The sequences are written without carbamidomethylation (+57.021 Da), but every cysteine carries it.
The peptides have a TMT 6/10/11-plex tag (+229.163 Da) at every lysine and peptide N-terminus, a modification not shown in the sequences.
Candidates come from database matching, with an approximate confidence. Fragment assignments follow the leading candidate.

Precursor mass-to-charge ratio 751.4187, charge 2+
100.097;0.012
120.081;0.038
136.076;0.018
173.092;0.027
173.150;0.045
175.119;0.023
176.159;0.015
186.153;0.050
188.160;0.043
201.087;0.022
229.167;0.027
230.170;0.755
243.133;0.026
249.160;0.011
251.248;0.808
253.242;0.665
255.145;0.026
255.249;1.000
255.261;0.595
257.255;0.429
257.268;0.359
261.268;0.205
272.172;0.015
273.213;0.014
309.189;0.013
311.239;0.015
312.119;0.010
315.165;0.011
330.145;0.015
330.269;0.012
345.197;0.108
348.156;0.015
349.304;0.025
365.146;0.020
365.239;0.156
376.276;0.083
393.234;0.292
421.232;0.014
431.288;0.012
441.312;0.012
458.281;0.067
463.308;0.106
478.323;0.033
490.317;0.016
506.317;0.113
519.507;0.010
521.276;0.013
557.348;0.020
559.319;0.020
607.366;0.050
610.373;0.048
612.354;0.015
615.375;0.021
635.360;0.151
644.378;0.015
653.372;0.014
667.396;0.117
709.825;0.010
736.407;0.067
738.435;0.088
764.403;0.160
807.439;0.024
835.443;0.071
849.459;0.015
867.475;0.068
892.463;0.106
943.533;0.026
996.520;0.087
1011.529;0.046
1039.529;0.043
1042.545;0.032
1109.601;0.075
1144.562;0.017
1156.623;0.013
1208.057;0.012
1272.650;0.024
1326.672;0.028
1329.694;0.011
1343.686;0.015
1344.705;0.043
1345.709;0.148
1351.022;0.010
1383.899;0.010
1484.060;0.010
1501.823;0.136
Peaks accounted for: y1 at 376.276; y2 at 463.308; y3 at 610.373; y4 at 667.396; y5 at 738.435; y6 at 867.475; y7 at 996.520; y8 at 1109.601; b1 at 393.234; b2 at 506.317; b3 at 635.360; b4 at 764.403; b5 at 835.443; b6 at 892.463; b7 at 1039.529; y6-H2O at 849.459; a1 at 365.239; a2 at 478.323; a3 at 607.366; a4 at 736.407; a7 at 1011.529; precursor at 1501.823; imm(F) at 120.081; imm(Y) at 136.076; tag ion at 230.170
Candidate: YLEEAGFSK
Probability: 99%
PTMs: only the fixed ones; Elemental formula: C64[13C]8H110N12[15N]2O20; Theoretical neutral mass: 1500.8230 Da; Precursor error: -0.1 ppm; Intensity explained: 35%; Cleavages seen: 8 of 8; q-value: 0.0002; Taxon: Cyprinodon variegatus; Neutral mass: 1500.823 Da

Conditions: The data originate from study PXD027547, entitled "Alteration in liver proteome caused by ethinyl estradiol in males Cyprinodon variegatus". Species: Cyprinodon variegatus. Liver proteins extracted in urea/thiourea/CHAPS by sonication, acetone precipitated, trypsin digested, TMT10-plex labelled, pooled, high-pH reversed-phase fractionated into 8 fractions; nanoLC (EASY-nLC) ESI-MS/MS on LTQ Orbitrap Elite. Conditions of this sample: run type: fraction series; material: liver; sex: male; TMT mix: 5 ethinyl estradiol 100 ng/L pools and 5 solvent control (DMSO) pools; time: 7 days exposure. Peptides were generated by digestion with trypsin. Mass spectrometer: LTQ Orbitrap Elite.